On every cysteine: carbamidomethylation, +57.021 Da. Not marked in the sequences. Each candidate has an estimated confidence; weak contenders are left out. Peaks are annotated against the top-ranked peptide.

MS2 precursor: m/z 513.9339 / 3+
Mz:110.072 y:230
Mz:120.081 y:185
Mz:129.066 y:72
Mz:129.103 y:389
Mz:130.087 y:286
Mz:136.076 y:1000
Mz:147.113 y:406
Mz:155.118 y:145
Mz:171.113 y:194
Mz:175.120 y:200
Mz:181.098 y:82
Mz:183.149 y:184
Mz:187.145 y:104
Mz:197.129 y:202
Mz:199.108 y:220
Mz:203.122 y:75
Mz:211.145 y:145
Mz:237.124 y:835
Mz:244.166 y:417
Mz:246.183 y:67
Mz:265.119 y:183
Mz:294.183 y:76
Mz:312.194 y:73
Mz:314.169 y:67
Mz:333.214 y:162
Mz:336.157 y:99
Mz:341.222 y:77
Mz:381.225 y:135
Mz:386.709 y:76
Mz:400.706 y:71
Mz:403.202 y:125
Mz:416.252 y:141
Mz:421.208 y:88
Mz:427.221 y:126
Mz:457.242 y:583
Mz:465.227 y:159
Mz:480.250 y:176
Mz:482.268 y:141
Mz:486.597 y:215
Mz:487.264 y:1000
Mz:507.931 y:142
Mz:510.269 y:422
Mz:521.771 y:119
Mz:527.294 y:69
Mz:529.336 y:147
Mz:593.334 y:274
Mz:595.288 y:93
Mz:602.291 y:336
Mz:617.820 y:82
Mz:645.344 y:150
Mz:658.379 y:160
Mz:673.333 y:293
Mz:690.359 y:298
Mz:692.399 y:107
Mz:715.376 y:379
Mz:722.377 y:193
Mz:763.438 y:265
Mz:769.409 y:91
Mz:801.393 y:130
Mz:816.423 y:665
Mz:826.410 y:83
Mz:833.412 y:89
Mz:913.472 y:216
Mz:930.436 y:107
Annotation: 136.076 -> imm Y; 510.269 -> b4-NH3+; 147.113 -> y1+; 129.103 -> y1-H2O+; 690.359 -> b5+; 673.333 -> b5-NH3+; 130.087 -> y1-NH3+; 593.334 -> y5+; 722.377 -> y6+; 480.250 -> y4+; 333.214 -> y3+; 658.379 -> y6-CH4SO+; 465.227 -> b7-H2O++; 529.336 -> y5-CH4SO+; 507.931 -> precursor-H2O+++; 416.252 -> y4-CH4SO+; 381.225 -> b3-NH3+; 801.393 -> b6-NH3+; 521.771 -> b8-H2O++; 930.436 -> b7-NH3+; 595.288 -> b9-H2O++; 833.412 -> y7-NH3+; 400.706 -> b6-H2O++; 527.294 -> b4+; 246.183 -> y2+
Potential peptides:
#1 QLREYQELM(ox)SVK (0.99)
Formula: C66H110N18O22S; Error: +2.3 ppm; Bonds covered: 8 of 11; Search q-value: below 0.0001; Protein match: Keratin, type II cytoskeletal 7 (KRT7, P08729); Protein's organism: Homo sapiens; Neutral mass: 1538.780 Da; Residues whose order the peaks leave open: Q1-E4

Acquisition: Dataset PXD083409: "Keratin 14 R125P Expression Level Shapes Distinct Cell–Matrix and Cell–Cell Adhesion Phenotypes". Species sampled: Homo sapiens. Sample conditions: material: integrin adhesion complexes from keratinocytes; time: 72 h culture; extract: DTBP-crosslinked integrin adhesion complex isolation, in-gel trypsin digestion. Protease: trypsin. The spectra were recorded on Q Exactive HF.